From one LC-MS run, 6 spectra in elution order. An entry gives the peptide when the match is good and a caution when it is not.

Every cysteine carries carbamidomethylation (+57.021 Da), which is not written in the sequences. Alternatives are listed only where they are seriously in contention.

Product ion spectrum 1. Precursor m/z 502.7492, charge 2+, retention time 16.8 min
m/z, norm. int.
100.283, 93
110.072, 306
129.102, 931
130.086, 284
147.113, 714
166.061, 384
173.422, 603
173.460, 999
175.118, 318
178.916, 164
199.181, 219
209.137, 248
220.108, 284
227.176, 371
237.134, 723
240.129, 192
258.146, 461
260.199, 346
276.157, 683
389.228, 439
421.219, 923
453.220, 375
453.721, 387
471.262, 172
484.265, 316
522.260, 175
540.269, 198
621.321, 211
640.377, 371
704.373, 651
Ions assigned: 147.113 [y1 +K], 260.199 [y2 +I], 522.260 [y4 +DM[Oxidation]], 621.321 [y5 +V], 453.220 [y7++ +HM[Oxidation]], 237.134 [b2 +VH], 129.102 [y1-H2O], 130.086 [y1-NH3], 421.219 [y7-CH4SO++], 209.137 [a2], 110.072 [Imm-H], 453.721 [y7++ isotope]
Peptide call: VHM[Oxidation]VDM[Oxidation]IK - fairly confident, 95%
Chemical formula: C42H73N11O13S2 | Precursor mass error: +0.8 ppm | Share of listed intensity explained: 45% | Backbone bonds with an ion: 6 of 7 | Protein's organism: Fusobacterium nucleatum | Observed mass: 1003.484 Da | Order taken from the database: D5-M6

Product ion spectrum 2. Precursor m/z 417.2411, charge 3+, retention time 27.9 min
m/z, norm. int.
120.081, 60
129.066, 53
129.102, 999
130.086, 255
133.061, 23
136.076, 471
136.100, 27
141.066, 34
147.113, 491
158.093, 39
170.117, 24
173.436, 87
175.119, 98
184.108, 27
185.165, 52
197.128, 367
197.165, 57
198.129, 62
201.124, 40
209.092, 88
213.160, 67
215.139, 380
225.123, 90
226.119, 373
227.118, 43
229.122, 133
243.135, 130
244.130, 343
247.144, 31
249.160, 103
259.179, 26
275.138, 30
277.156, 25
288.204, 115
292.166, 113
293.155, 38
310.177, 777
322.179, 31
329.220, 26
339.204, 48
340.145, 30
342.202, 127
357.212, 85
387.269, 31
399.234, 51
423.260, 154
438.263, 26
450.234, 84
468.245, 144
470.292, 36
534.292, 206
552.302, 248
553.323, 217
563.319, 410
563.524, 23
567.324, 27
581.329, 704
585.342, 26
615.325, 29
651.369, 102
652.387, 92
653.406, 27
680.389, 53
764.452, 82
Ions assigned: 147.113 [y1 +K], 310.177 [y2 +Y], 423.260 [y3 +I], 552.302 [y4 +E], 651.369 [y5 +V], 764.452 [y6 +L], 243.135 [b2 +EL], 129.102 [y1-H2O], 130.086 [y1-NH3], 292.166 [y2-H2O], 293.155 [y2-NH3], 534.292 [y4-H2O], 438.263 [y7-NH3++], 225.123 [b2-H2O], 340.145 [b3-H2O], 468.245 [b4-H2O], 581.329 [b5-H2O], 680.389 [b6-H2O], 215.139 [a2], 185.165 [int LV-CO], 213.160 [int LV], 244.130 [int DK], 249.160 [int IY-CO], 277.156 [int IY], 342.202 [int LVE], 357.212 [int LDK], 136.076 [Imm-Y]
Peptide call: ELDKLVEIYK - confident, 99%
Chemical formula: C58H96N12O18 | Precursor mass error: +3.9 ppm | Share of listed intensity explained: 68% | Backbone bonds with an ion: 7 of 9 | Protein's organism: Fusobacterium nucleatum | Observed mass: 1248.701 Da | Order taken from the database: E1-L2, D3-K4

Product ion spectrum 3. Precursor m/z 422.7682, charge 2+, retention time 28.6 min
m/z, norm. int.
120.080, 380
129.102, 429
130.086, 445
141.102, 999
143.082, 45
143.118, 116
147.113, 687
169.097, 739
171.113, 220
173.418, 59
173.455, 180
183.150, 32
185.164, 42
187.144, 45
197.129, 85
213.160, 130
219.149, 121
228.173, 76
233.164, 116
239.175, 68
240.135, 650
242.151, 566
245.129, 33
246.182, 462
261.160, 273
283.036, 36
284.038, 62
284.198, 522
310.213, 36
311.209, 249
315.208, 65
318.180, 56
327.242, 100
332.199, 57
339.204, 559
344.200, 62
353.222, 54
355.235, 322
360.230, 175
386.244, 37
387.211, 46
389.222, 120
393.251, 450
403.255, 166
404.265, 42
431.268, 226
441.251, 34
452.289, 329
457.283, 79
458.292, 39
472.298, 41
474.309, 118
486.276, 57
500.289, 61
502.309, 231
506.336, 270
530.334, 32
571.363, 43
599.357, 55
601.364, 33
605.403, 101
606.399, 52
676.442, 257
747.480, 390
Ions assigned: 147.113 [y1 +K], 246.182 [y2 +V], 393.251 [y3 +F], 242.151 [b2 +IQ], 355.235 [b3 +L], 452.289 [b4 +P], 599.357 [b5 +F], 129.102 [y1-H2O], 130.086 [y1-NH3], 228.173 [y2-H2O], 327.242 [a3], 571.363 [a5], 339.204 [int QLP], 344.200 [int PFV], 457.283 [int LPFV], 486.276 [int QLPF], 120.080 [Imm-F]
Peptide call: IQLPFVK - tentative, 50%; else none of these - tentative, 50%
Observed mass: 843.522 Da

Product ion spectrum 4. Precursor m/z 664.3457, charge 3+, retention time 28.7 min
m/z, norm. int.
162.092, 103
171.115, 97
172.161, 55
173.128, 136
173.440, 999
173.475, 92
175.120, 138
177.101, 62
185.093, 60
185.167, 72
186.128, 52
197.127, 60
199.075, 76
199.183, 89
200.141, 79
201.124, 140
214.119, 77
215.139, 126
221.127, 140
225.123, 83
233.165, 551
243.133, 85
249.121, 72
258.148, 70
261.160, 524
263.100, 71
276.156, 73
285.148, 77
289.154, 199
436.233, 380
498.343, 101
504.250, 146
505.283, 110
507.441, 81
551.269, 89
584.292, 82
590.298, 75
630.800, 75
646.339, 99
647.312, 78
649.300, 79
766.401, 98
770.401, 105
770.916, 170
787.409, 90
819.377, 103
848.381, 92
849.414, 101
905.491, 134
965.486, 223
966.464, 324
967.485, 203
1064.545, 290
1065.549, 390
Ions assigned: none made
Peptide call: no confident match
Observed mass: 1990.015 Da

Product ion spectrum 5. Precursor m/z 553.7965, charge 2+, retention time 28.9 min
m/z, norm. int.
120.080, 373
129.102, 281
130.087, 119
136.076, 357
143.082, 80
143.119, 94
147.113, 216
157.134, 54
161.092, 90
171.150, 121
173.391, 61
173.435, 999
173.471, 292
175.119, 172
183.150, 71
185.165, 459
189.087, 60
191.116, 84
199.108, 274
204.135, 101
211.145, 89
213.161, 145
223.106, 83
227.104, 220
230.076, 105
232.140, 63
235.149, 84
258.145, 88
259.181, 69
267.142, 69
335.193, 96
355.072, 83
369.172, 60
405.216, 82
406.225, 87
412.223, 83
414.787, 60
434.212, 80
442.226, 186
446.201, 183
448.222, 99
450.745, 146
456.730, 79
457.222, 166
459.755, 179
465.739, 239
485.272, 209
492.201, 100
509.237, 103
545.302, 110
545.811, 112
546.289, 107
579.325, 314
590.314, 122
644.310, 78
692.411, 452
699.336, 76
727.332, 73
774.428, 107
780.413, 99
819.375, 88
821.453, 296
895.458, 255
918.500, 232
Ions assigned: 175.119 [y1 +R], 579.325 [y5], 692.411 [y6 +L], 821.453 [y7 +E], 918.500 [y8 +P], 459.755 [y8++], 189.087 [b2 +ST], 161.092 [a2], 258.145 [a3], 405.216 [int SFAV], 120.080 [Imm-F]
Peptide call: STPELSFAVR - fairly confident, 85%; else none of these - doubtful, 15%
Chemical formula: C49H79N13O16 | Precursor mass error: +1.5 ppm | Share of listed intensity explained: 23% | Backbone bonds with an ion: 5 of 9 | Protein's organism: Fusobacterium nucleatum | Observed mass: 1105.578 Da | Order taken from the database: S1-T2, S6-V9

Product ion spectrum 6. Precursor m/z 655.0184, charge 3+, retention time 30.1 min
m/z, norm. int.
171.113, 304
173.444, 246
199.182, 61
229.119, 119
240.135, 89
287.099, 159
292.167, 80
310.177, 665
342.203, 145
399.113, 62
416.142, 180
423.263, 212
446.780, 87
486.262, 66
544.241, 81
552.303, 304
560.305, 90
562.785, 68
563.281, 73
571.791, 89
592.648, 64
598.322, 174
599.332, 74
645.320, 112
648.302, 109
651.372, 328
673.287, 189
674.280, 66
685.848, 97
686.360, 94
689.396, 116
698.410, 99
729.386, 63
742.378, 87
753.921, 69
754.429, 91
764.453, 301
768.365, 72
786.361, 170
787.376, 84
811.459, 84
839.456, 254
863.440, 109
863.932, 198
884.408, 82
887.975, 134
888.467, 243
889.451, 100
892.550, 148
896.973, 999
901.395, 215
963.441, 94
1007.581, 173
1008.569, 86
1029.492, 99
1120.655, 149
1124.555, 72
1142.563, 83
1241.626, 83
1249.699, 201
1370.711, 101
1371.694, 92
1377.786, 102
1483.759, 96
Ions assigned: 310.177 [y2 +YK], 423.263 [y3 +I], 552.303 [y4 +E], 651.372 [y5 +V], 764.453 [y6 +L], 892.550 [y7 +K], 446.780 [y7++], 1007.581 [y8 +D], 1120.655 [y9 +L], 1249.699 [y10 +E], 1377.786 [y11 +K], 689.396 [y11++], 753.921 [y12++ +E], 839.456 [y14++ +GN], 171.113 [b2 +GL], 292.167 [y2-H2O], 887.975 [y15-NH3++], 342.203 [int LVE], 754.429 [y12++ isotope]
Peptide call: GLNGNEKELDKLVEIYK at M+1 - fairly confident, 90%
Chemical formula: C87H144N22O29 | Share of listed intensity explained: 40% | Backbone bonds with an ion: 13 of 16 | Observed mass: 1962.033 Da (M+1 peak) | Order taken from the database: G1-L2, G4-N5, Y16-K17

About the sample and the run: Material from Fusobacterium nucleatum subsp. nucleatum ATCC 23726 was analysed. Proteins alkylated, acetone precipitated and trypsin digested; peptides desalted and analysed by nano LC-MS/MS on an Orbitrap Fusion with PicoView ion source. Sample conditions: strain: ATCC 23726. Digested with trypsin. The instrument in this experiment was Orbitrap Fusion; ions were fragmented by HCD.